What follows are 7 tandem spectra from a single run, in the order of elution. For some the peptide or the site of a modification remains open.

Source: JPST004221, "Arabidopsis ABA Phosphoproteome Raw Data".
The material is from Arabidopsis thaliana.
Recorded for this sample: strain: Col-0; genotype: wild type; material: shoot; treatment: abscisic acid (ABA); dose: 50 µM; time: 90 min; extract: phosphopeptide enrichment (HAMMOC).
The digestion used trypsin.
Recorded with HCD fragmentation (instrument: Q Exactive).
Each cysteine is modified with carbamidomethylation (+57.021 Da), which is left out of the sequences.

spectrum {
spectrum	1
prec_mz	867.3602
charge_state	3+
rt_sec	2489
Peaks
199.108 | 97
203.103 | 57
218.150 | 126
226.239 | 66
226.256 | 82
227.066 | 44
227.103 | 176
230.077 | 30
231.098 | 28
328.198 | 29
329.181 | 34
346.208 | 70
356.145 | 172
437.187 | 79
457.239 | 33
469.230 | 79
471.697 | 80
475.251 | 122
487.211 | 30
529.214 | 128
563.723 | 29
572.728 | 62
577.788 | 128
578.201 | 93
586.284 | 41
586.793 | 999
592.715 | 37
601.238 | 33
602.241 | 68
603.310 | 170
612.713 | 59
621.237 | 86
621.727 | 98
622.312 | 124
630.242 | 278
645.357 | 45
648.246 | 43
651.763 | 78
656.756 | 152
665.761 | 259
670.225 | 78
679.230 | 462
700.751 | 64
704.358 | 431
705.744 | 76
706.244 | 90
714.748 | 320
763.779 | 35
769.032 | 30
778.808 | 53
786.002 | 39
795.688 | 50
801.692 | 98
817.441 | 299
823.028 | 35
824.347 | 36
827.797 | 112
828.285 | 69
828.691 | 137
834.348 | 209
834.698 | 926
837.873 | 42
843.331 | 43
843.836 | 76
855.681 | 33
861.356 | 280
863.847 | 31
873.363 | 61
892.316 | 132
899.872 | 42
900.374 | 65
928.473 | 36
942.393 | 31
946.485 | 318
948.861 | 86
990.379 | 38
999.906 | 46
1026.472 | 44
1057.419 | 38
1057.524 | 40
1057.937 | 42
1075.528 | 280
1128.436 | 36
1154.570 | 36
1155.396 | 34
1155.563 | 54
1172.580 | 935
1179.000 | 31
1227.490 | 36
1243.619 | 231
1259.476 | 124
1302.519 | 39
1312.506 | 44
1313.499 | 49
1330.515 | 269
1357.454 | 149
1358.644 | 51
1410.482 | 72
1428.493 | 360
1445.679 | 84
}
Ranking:
#1 [Acetyl]-SDNKDRDS[Phospho]DSDAPEELTQEQAK 0.99
Identified fragments: 199.108: internal PE-CO; 218.150: y2; 227.066: b2-H2O; 227.103: internal PE; 230.077: internal DN; 328.198: y3-H2O; 329.181: y3-NH3; 346.208: y3; 356.145: internal PEE; 437.187: b7^2; 457.239: y4-H2O; 469.230: internal PEEL; 471.697: b8-H3PO4^2; 475.251: y4; 487.211: b4; 529.214: b9-H3PO4^2; 572.728: b10-H3PO4^2; 577.788: y10-H2O^2; 578.201: b9^2; 586.284: y5-NH3; 586.793: y10^2; 602.241: b5; 603.310: y5; 612.713: b10-H2O^2; 622.312: y11^2; 630.242: b11-H3PO4^2; 665.761: b12-H3PO4^2; 670.225: b11-H2O^2; 679.230: b11^2; 704.358: y6; 705.744: b12-H2O^2; 706.244: b12-H2O^2+i; 714.748: b12^2; 778.808: b14-H3PO4^2; 786.002: y20^3; 817.441: y7; 824.347: y21^3; 827.797: b14^2; 834.698: parent-H3PO4^3; 843.331: b15-H3PO4^2; 843.836: b15-H3PO4^2+i; 861.356: parent-H2O^3; 873.363: b7; 892.316: b15^2; 899.872: b16-H3PO4^2; 900.374: b16-H3PO4^2+i; 928.473: y8-H2O; 942.393: b8-H3PO4; 946.485: y8; 948.861: b16^2; 990.379: b17-H2O^2; 1057.524: y9-H2O; 1075.528: y9; 1154.570: y10-H2O; 1155.396: b9; 1155.563: y10-NH3; 1172.580: y10; 1227.490: b21^2; 1243.619: y11; 1259.476: b11-H3PO4; 1330.515: b12-H3PO4; 1357.454: b11; 1358.644: y12; 1410.482: b12-H2O; 1428.493: b12; 1445.679: y13

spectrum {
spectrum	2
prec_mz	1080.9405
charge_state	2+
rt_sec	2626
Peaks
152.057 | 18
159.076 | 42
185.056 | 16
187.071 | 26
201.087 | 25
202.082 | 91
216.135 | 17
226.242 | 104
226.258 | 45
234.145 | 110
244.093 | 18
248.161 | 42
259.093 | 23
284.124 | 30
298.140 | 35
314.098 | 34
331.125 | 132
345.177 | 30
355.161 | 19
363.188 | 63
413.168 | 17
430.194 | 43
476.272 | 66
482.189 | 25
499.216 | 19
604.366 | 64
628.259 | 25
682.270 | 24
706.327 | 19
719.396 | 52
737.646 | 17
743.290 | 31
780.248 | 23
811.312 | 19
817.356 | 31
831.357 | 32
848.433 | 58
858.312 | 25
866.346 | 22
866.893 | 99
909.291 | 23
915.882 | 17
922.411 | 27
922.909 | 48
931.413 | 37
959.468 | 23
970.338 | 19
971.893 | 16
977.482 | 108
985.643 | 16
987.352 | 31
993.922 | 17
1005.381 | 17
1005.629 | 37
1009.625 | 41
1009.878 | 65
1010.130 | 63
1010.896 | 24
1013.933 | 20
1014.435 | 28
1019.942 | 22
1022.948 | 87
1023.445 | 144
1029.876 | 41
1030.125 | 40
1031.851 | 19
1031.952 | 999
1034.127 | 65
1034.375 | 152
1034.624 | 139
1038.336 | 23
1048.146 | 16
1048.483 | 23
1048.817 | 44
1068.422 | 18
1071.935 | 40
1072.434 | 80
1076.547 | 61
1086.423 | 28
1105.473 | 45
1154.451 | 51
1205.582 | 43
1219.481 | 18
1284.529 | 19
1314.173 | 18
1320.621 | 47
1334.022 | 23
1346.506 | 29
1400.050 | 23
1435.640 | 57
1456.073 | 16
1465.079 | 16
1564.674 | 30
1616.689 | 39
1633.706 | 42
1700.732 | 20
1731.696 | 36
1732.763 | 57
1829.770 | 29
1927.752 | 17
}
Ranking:
#1 SNEVS[Phospho]EDDEVEEDKLESK 0.99
Identified fragments: 185.056: b2-NH3; 202.082: b2; 216.135: y2-H2O; 234.145: y2; 244.093: internal NE; 259.093: internal EE; 314.098: b3-NH3; 331.125: b3; 345.177: y3-H2O; 363.188: y3; 413.168: b4-NH3; 430.194: b4; 476.272: y4; 499.216: b5-H3PO4; 604.366: y5; 628.259: b6-H3PO4; 719.396: y6; 743.290: b7-H3PO4; 817.356: y14-H3PO4^2; 848.433: y7; 858.312: b8-H3PO4; 866.346: y14^2; 866.893: y15-H3PO4^2; 915.882: y15^2; 931.413: y16-H3PO4^2; 959.468: y8-H2O; 971.893: y16-NH3^2; 977.482: y8; 987.352: b9-H3PO4; 1031.952: parent-H3PO4^2; 1071.935: parent-H2O^2; 1072.434: parent-NH3^2; 1076.547: y9; 1086.423: b10-H3PO4; 1205.582: y10; 1320.621: y11; 1435.640: y12; 1564.674: y13; 1633.706: y14-H3PO4; 1700.732: b15-H3PO4; 1731.696: y14; 1732.763: y15-H3PO4; 1829.770: b16-H3PO4; 1927.752: b16

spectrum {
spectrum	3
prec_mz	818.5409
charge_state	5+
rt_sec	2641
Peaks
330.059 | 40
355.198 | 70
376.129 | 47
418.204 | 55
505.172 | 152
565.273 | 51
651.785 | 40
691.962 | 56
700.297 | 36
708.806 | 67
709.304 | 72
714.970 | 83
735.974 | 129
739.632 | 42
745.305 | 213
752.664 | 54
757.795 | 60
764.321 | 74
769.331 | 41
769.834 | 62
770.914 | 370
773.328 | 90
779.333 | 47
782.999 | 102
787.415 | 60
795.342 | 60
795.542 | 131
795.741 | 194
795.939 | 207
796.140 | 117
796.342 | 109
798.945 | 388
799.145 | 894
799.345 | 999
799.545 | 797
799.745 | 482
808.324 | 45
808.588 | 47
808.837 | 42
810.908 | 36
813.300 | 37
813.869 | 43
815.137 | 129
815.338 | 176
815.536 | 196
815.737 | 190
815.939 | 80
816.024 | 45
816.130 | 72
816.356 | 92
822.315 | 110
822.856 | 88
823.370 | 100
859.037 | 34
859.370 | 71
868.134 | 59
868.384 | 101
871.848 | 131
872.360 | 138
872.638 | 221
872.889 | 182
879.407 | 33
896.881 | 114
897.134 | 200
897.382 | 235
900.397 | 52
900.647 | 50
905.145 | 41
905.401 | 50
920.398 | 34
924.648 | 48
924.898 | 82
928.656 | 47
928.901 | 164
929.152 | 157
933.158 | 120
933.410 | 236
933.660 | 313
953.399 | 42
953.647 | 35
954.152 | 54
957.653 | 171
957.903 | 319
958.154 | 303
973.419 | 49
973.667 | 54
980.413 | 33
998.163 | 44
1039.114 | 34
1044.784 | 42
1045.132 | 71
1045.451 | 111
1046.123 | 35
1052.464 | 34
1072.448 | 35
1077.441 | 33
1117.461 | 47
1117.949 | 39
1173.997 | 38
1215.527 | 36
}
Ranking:
#1 TCNEPEKPETENHHQQNCLVENSYEDDKFS[Phospho]SSR 0.35
#2 TCNEPEKPETENHHQQNCLVENSYEDDKFSS[Phospho]SR 0.30
#3 TCNEPEKPETENHHQQNCLVENSYEDDKFSSS[Phospho]R 0.25
The site of the modification is ambiguous.
Identified fragments, taking the likeliest candidate: 376.129: b3; 418.204: y4-H3PO4; 505.172: b4; 565.273: y5-H3PO4; 651.785: y11-H3PO4^2; 691.962: b17^3; 708.806: y12-H3PO4^2; 709.304: y12-H3PO4^2+i; 745.305: b18^3; 757.795: y12^2; 773.328: y6-H2O; 782.999: b19^3; 798.945: parent-H3PO4^5; 799.145: parent-H3PO4^5+i; 799.345: parent-H3PO4^5+2i; 799.545: parent-H3PO4^5+3i; 815.137: parent-NH3^5; 815.338: parent-NH3^5+i; 815.536: parent-NH3^5+2i; 815.737: parent-NH3^5+3i; 816.024: b20^3; 816.356: b20^3+i; 822.315: y13^2; 822.856: y14-H3PO4^2; 859.037: b21^3; 859.370: b7; 871.848: y14^2; 879.407: y15-H3PO4^2; 980.413: b16^2; 1052.464: y9-H3PO4; 1077.441: y26^3; 1117.461: b18^2; 1173.997: b19^2; 1215.527: y10-H3PO4

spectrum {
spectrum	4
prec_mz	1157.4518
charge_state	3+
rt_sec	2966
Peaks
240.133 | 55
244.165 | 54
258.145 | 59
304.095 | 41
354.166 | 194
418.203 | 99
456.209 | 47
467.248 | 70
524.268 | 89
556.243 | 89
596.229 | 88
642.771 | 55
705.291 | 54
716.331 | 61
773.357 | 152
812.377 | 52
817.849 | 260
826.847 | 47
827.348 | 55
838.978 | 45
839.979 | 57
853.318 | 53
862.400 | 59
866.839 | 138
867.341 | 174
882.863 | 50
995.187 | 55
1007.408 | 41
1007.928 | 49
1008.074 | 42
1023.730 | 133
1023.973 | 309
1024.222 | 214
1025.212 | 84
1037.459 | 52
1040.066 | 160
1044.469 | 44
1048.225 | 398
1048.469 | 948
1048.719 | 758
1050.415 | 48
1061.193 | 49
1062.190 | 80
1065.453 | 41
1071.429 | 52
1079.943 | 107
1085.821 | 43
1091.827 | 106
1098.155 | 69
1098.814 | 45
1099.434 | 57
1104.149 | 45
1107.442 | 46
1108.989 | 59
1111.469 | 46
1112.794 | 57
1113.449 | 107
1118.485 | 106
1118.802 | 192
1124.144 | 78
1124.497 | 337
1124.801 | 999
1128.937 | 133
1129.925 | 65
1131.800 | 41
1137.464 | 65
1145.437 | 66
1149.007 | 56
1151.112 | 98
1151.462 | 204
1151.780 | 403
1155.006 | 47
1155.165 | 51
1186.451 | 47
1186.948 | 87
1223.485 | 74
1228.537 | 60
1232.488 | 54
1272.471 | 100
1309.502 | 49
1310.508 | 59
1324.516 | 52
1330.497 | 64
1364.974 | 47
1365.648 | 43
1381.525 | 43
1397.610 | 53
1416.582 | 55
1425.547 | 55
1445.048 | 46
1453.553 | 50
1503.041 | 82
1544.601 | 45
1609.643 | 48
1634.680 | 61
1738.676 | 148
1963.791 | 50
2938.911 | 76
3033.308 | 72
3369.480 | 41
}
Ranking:
#1 [Gln->pyro-Glu]-QLELGSNSDGDDGSGGHEPQGS[Phospho]GDSNHGPNSGGER 0.75
#2 [Gln->pyro-Glu]-QLELGSNSDGDDGSGGHEPQGSGDS[Phospho]NHGPNSGGER 0.20
The site of the modification is ambiguous.
Identified fragments, taking the likeliest candidate: 240.133: internal LGS-H2O; 258.145: internal LGS; 354.166: b3; 418.203: y4; 467.248: b4; 524.268: b5; 556.243: y11^2; 705.291: y15-H3PO4^2; 716.331: y7; 773.357: y8; 812.377: b8; 817.849: y17-H3PO4^2; 866.839: y17^2; 867.341: y17^2+i; 1007.928: y21-H3PO4^2; 1079.943: y23-H3PO4^2; 1099.434: b11; 1111.469: y11; 1124.801: parent-H3PO4^3; 1128.937: y23^2; 1137.464: y24-H3PO4^2; 1151.462: parent-H2O^3; 1151.780: parent-NH3^3; 1186.451: y24^2; 1186.948: y24^2+i; 1223.485: y26-H3PO4^2; 1272.471: y26^2; 1324.516: y28-H3PO4^2; 1364.974: y28-NH3^2; 1381.525: y29-H3PO4^2; 1453.553: y31-H3PO4^2; 1609.643: b17; 1634.680: y17-H3PO4; 1738.676: b18; 1963.791: b20

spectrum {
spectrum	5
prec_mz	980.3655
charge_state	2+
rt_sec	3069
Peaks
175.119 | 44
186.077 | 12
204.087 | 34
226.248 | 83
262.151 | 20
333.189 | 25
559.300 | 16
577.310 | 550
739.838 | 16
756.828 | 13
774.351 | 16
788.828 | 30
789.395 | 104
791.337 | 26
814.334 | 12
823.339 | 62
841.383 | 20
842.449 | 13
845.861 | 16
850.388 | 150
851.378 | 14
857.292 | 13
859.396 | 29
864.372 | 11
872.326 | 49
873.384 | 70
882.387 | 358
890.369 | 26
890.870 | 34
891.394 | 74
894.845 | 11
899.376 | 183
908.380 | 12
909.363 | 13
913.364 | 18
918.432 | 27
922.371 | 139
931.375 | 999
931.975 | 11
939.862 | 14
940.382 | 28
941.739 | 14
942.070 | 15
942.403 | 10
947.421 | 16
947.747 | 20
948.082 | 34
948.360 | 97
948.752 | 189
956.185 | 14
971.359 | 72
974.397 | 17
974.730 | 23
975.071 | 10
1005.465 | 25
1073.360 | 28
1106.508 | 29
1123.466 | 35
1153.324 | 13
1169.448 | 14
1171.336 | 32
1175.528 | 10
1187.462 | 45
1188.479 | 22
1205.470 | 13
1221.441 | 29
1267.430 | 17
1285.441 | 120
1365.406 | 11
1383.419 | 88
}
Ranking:
#1 TDS[Phospho]M[Oxidation]RS[Phospho]TSEPDPFASR 0.90
#2 TDS[Phospho]M[Oxidation]RST[Phospho]SEPDPFASR 0.05
The site of the modification is ambiguous.
Identified fragments, taking the likeliest candidate: 175.119: y1; 262.151: y2; 333.189: y3; 559.300: y5-H2O; 577.310: y5; 739.838: y13-H3PO4^2; 756.828: y13-CH4SO^2; 788.828: y13^2; 789.395: y7; 823.339: y14-H3PO4^2; 857.292: b7-H3PO4; 872.326: y14^2; 918.432: y8; 931.375: parent-H3PO4^2; 948.360: parent-CH4SO^2; 971.359: parent-H2O^2; 1005.465: y9; 1073.360: b9-H3PO4; 1106.508: y10; 1153.324: b9-H2O; 1171.336: b9; 1175.528: y11-H3PO4; 1285.441: b11-H3PO4; 1365.406: b11-H2O; 1383.419: b11

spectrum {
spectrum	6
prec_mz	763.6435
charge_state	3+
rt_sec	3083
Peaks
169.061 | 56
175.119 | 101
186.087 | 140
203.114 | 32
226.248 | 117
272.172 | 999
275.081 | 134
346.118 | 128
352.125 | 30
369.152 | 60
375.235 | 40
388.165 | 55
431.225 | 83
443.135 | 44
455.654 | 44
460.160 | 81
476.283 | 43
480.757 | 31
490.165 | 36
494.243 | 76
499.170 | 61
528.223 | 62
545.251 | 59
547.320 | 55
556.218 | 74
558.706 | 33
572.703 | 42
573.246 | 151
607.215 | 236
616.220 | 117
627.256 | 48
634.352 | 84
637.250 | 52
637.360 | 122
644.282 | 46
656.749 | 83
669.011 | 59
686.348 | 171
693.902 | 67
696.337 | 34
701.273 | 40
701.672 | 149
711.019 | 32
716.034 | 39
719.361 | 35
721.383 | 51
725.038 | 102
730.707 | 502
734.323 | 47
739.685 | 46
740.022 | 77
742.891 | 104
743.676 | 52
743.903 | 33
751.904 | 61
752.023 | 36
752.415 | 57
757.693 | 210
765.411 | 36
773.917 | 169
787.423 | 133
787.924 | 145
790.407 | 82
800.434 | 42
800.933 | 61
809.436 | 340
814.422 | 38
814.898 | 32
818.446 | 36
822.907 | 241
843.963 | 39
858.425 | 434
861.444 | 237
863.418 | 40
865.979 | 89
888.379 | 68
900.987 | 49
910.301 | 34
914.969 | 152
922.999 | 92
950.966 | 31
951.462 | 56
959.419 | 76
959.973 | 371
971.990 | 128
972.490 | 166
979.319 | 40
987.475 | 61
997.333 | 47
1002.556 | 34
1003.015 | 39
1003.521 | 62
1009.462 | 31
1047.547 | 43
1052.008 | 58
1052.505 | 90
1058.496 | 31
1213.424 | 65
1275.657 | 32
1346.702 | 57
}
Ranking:
#1 M[Oxidation]HHDEEDSFSVAS[Phospho]SSATSIR 0.95
Identified fragments: 175.119: y1; 375.235: y3; 431.225: y9-H3PO4^2; 455.654: b7^2; 476.283: y4; 480.757: y10-H3PO4^2; 490.165: b8-H2O^2; 499.170: b8^2; 547.320: y5; 572.703: b9^2; 607.215: b10-H2O^2; 616.220: b10^2; 634.352: y6; 656.749: b11-H2O^2; 701.273: b12^2; 721.383: y7; 790.407: y8-H3PO4; 861.444: y9-H3PO4; 888.379: y8; 910.301: b7; 959.419: y9; 979.319: b8-H2O; 997.333: b8; 1047.547: y11-H3PO4; 1058.496: y10; 1213.424: b10-H2O

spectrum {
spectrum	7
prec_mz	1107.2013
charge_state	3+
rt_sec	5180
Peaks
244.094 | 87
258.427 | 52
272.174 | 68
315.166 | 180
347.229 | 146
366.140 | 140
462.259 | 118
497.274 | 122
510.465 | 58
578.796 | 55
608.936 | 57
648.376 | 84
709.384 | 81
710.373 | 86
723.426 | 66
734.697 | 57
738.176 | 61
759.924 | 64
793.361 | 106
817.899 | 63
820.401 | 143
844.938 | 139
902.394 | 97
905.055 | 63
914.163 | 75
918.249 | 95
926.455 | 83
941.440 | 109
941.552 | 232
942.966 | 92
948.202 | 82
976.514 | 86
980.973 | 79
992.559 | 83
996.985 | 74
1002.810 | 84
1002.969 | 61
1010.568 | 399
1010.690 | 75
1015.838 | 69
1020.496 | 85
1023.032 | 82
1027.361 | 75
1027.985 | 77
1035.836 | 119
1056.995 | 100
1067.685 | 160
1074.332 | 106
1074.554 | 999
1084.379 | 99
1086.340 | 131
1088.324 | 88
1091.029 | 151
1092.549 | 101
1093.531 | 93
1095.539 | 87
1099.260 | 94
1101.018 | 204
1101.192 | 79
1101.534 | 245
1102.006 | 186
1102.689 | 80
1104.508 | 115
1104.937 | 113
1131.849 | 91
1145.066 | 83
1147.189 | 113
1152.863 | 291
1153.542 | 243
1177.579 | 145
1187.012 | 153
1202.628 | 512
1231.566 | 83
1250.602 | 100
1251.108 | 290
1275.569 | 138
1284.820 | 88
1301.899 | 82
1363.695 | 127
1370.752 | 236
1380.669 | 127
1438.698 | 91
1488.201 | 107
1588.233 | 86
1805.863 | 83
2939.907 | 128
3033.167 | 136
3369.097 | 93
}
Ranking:
#1 TNVIS[Phospho]PKPDAGDQLDGDVSKPENTSLVDSIK 0.90
Identified fragments: 244.094: internal DAG; 315.166: b3; 347.229: y3; 462.259: y4; 497.274: b5-H3PO4; 709.384: y13^2; 820.401: b7; 844.938: y16^2; 902.394: b17^2; 976.514: y9; 1023.032: y19^2; 1074.554: parent-H3PO4^3; 1101.192: parent-H2O^3; 1101.534: parent-NH3^3; 1177.579: b12-H3PO4; 1202.628: y11; 1250.602: y24^2; 1251.108: y24^2+i; 1275.569: b12; 1380.669: b27-H3PO4^2